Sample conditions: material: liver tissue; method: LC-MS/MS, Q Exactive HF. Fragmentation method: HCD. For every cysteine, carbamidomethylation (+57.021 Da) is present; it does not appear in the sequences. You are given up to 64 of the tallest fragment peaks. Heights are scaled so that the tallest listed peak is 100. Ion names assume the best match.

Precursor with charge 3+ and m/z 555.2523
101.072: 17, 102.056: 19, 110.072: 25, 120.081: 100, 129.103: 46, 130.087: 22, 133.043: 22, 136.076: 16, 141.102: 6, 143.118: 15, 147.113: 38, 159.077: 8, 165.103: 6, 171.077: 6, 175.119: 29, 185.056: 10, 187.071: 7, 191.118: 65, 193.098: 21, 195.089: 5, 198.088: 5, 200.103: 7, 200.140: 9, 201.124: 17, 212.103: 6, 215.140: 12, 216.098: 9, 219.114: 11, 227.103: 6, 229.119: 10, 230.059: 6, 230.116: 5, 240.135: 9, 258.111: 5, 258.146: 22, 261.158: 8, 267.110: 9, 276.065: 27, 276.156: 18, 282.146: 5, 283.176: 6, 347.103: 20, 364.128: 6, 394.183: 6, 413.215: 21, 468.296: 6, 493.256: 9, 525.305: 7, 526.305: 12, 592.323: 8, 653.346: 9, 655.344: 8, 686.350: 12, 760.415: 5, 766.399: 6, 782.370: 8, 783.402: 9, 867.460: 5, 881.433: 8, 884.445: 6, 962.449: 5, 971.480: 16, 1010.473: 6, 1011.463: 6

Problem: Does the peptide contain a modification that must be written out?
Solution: The answer is no.

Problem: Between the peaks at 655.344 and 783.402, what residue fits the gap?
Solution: It works out to 128.058, which fits glutamine (Q) (residue mass 128.059).

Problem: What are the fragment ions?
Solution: 147.11 y1+, 276.16 y2+, 413.22 y3+, 526.31 y4+, 655.34 y5+, 783.40 y6+, 884.45 y7+, 971.48 y8+, 219.11 b2+, 129.10 y1-H2O+, 130.09 y1-NH3+, 258.15 y2-H2O+, 191.12 a2+, 159.08 DA-CO internal, 187.07 DA internal, 198.09 QS-H2O internal, 200.10 AQ internal, 212.10 TQ-H2O internal, 216.10 QS internal, 230.12 TQ internal, 258.11 QE internal, 267.11 HE internal, 276.07 CD internal, 347.10 CDA internal, 101.07 imm(Q), 102.06 imm(E), 110.07 imm(H), 120.08 imm(F), 133.04 imm(C(cam))

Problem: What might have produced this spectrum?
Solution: AFCDAQSTQEIHEK [near certain, 99%]

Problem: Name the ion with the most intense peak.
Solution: The ion at m/z 120.081 is imm(F), corresponding to the immonium ion of phenylalanine.